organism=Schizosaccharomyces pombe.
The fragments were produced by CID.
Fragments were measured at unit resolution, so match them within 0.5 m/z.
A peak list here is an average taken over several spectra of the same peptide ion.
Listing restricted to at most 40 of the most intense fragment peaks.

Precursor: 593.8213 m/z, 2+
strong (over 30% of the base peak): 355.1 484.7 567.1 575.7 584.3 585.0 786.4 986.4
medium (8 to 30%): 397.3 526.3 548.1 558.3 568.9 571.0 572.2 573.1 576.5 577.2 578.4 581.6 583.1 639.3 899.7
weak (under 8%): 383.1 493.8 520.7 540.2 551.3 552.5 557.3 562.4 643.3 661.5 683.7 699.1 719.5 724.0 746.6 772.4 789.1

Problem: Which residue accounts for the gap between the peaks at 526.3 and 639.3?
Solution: Subtraction gives 113.0, which matches the residue mass of leucine or isoleucine (L/I) (113.1).

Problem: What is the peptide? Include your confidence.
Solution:
#1 LSSLFIEYSK [high, 99%]

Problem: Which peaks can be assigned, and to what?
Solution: 786.4 = y6 | 986.4 = y8 | 585.0 = p-H2O^2+ | 639.3 = y5 | 548.1 = b5 | 526.3 = y4 | 397.3 = y3 | 899.7 = y7 | 661.5 = b6 | 493.8 = y8^2+ | 772.4 = b7-H2O | 643.3 = b6-H2O | 383.1 = b4-H2O

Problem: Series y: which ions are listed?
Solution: y3, y4, y5, y6, y7 and y8.